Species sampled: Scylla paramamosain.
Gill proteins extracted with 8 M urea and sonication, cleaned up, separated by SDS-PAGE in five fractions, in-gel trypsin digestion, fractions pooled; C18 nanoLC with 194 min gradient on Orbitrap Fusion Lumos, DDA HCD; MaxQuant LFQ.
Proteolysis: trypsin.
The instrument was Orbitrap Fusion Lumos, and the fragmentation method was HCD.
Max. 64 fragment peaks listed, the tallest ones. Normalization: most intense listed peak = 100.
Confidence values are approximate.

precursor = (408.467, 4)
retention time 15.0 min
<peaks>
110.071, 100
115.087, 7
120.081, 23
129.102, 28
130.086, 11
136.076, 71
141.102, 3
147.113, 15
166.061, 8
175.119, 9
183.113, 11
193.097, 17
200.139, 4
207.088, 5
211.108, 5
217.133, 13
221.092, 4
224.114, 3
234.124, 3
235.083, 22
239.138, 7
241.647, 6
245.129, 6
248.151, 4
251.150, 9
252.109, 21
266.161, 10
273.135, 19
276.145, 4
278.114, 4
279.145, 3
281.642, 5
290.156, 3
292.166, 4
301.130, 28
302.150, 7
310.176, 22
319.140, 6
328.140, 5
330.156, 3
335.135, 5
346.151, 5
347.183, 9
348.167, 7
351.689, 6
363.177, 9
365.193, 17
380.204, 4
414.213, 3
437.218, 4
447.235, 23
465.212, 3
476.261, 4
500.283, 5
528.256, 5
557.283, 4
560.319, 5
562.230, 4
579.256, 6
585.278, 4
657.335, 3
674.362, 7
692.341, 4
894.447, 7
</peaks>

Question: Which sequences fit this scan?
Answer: LNHKPFGYNIHYK
P(correct): 0.99

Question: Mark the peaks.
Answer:
immonium H: 110.071
immonium Y: 136.076
int. HY: 301.130
y1-H2O: 129.102
immonium F: 120.081
y3: 447.235
y2: 310.176
int. NH: 252.109
int. HY-CO: 273.135
int. GY-CO: 193.097
b3: 365.193
y1: 147.113
int. PF-CO: 217.133
y1-NH3: 130.086
int. HK: 266.161
b3-H2O: 347.183
int. IH: 251.150
y5: 674.362
b3-NH3: 348.167
int. PFG: 302.150
y7: 894.447
int. PF: 245.129
int. PFGYN: 579.256
int. GYN: 335.135
b2-NH3: 211.108
y4: 560.319
int. YNIH: 528.256
int. NHK: 380.204
int. YN: 278.114
y2-H2O: 292.166
int. GY: 221.092
a2: 200.139
b4-NH3: 476.261
int. PFGYNI: 692.341
int. IHY: 414.213
int. NH-CO: 224.114
y5-NH3: 657.335
int. PFGY: 465.212